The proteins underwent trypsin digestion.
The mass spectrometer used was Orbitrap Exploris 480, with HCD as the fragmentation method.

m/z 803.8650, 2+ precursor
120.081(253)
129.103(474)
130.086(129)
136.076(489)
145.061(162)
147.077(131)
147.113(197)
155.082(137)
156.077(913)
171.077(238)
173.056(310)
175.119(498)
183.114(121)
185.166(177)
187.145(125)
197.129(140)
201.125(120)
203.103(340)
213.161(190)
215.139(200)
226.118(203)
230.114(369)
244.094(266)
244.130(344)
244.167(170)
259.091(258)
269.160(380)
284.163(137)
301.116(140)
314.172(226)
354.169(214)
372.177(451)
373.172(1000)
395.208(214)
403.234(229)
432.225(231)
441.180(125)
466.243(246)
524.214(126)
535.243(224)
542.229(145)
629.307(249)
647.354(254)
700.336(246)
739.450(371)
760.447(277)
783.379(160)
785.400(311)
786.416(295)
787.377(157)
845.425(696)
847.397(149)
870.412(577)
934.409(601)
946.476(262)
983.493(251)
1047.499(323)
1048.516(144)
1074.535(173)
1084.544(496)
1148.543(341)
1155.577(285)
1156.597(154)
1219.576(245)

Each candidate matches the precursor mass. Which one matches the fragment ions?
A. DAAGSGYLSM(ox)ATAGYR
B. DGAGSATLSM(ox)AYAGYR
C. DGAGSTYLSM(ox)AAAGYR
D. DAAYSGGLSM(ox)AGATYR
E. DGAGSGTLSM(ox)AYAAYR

B = DGAGSATLSM(ox)AYAGYR.

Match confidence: very strong, 99%
Marked peaks:
ion	m/z
y8	934.409
y8-CH4SO	870.412
y1	175.119
y10-CH4SO	1084.544
imm Y	136.076
y10	1148.543
y9	1047.499
b2	173.056
y11-CH4SO	1155.577
b3	244.094
y9-CH4SO	983.493
y5	629.307
y6	700.336
y4	466.243
y11	1219.576
y3	395.208
a2	145.061
y7-CH4SO	783.379
b7-H2O	542.229
b4	301.116
b6-H2O	441.180